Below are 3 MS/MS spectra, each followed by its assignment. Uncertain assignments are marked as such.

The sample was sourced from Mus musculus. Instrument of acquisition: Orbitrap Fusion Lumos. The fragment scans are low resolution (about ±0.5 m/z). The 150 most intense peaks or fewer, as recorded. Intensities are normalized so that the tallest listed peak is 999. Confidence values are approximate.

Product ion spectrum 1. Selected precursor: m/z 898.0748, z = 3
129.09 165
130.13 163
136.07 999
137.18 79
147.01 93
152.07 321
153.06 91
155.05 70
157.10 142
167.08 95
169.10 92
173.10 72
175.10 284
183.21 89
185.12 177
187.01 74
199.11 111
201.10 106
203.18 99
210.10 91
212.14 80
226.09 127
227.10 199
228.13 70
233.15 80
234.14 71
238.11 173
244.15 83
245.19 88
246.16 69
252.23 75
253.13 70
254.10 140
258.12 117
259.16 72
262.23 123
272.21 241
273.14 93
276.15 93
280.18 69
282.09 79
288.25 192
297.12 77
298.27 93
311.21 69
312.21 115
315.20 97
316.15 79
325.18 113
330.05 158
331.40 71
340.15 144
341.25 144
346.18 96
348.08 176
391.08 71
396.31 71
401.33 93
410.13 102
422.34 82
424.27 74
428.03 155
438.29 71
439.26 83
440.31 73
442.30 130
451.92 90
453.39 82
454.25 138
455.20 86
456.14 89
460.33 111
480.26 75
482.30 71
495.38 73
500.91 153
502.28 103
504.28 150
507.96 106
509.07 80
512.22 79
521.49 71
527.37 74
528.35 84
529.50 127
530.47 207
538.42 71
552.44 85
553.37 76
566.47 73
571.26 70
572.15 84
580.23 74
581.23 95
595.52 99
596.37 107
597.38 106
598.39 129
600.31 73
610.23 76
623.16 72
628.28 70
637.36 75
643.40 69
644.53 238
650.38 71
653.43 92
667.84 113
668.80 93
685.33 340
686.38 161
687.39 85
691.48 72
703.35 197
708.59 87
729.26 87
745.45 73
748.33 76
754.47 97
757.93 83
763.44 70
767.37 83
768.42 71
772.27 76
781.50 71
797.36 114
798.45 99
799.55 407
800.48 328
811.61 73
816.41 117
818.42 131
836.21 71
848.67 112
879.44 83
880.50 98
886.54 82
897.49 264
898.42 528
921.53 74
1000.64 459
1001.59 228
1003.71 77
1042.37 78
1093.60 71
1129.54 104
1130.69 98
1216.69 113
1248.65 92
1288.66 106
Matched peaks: 262.23 (y2) | 391.08 (y3) | 504.28 (y4) | 703.35 (y6) | 816.41 (y7) | 1000.64 (y9) | 1129.54 (y10) | 1216.69 (y11) | 203.18 (b2) | 157.10 (y1-H2O) | 185.12 (b2-H2O) | 272.21 (b3-H2O) | 921.53 (b10-H3PO4) | 175.10 (y1 or a2) | 685.33 (y19+++ or y6-H2O) | 886.54 (b17-H2O++ or y8-NH3) | 1001.59 (y9 13C)
Possible identities:
#1 TTSPAT(+79.97)DAGHVQETSEPSLQALESR (confidence 0.40)
#2 TTS(+79.97)PATDAGHVQETSEPSLQALESR (confidence 0.25)
#3 TTSPATDAGHVQET(+79.97)SEPSLQALESR (confidence 0.20)
#4 TTSPATDAGHVQETS(+79.97)EPSLQALESR (confidence 0.05)
The site of the modification is ambiguous.

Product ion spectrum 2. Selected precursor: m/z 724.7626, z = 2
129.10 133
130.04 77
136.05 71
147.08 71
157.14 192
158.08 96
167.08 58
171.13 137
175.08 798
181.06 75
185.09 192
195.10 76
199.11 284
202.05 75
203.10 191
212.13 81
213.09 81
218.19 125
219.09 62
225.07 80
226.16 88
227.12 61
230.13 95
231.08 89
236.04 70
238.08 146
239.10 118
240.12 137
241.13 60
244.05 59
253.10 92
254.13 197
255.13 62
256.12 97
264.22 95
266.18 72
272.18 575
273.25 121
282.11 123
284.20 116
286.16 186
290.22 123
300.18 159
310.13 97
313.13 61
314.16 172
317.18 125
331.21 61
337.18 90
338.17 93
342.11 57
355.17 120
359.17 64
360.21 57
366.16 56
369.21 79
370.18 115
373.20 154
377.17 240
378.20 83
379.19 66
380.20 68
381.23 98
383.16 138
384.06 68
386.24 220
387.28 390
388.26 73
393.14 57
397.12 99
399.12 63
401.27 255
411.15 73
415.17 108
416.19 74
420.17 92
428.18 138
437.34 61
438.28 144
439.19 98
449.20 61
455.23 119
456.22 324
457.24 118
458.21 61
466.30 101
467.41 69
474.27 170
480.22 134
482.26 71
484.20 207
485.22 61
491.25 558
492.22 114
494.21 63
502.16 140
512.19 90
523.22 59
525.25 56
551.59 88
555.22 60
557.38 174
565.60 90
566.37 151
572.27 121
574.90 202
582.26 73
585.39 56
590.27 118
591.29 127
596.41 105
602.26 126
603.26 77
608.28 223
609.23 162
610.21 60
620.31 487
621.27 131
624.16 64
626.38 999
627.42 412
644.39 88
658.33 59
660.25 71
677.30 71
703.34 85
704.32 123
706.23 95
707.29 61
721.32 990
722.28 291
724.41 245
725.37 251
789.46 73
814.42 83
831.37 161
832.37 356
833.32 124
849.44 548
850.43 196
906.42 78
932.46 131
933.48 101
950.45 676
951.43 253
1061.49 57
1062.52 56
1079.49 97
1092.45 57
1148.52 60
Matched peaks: 290.22 (y2) | 377.17 (y3) | 491.25 (y4) | 620.31 (y5) | 721.32 (y6) | 849.44 (y7) | 950.45 (y8) | 1079.49 (y9) | 203.10 (b2) | 370.18 (b3) | 157.14 (y1-H2O) | 359.17 (y3-H2O) | 474.27 (y4-NH3) | 602.26 (y5-H2O) | 703.34 (y6-H2O) | 704.32 (y6-NH3) | 831.37 (y7-H2O) | 832.37 (y7-NH3) | 932.46 (y8-H2O) | 1148.52 (y10-H3PO4) | 185.09 (b2-H2O) | 272.18 (b3-H3PO4) | 502.16 (b5-H3PO4) | 582.26 (b5-H2O) | 342.11 (a3) | 175.08 (a2 or y1) | 378.20 (y3 13C) | 492.22 (y4 13C) | 621.27 (y5 13C) | 722.28 (y6 13C) | 833.32 (y7-NH3 13C) | 850.43 (y7 13C) | 951.43 (y8 13C)
Possible identities:
#1 SDS(+79.97)ETQTENSDR (confidence 0.95)
#2 S(+79.97)DSETQTENSDR (confidence 0.05)
The site of the modification is ambiguous.

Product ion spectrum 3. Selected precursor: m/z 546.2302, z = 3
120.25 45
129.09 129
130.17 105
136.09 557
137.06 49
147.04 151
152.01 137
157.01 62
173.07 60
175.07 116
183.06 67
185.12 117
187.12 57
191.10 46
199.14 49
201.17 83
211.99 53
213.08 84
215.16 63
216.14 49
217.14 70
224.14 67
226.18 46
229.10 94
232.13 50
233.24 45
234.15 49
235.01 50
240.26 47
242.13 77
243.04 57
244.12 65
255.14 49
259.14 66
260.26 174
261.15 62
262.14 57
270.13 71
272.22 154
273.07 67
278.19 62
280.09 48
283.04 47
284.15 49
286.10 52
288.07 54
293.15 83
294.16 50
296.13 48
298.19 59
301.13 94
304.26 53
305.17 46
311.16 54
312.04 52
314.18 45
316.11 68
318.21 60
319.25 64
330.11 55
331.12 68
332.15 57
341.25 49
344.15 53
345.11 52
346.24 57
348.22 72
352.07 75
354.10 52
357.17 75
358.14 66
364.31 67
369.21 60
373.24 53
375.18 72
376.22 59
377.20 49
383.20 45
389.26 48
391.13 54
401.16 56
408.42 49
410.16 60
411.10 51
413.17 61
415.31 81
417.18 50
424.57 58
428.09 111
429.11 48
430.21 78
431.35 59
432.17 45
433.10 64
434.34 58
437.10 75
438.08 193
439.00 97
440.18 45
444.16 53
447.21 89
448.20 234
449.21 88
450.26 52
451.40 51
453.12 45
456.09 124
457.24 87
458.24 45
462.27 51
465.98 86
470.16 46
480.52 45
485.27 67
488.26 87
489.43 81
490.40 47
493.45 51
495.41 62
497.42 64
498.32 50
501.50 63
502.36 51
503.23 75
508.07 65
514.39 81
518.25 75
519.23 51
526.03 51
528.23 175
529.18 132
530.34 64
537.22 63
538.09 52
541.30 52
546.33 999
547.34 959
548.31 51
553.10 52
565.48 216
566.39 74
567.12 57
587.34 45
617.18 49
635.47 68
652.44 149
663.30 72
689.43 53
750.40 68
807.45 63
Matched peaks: 147.04 (y1) | 260.26 (y2) | 375.18 (y3) | 488.26 (y4) | 750.40 (y6) | 807.45 (y7) | 448.20 (y8++) | 456.09 (b4) | 438.08 (b4-H2O)
Possible identities:
#1 S(+79.97)NSSEASSGDFLDLK (confidence 0.45)
#2 SNSS(+79.97)EASSGDFLDLK (confidence 0.20)
#3 SNSSEASS(+79.97)GDFLDLK (confidence 0.15)
#4 SNS(+79.97)SEASSGDFLDLK (confidence 0.10)
The site of the modification is ambiguous.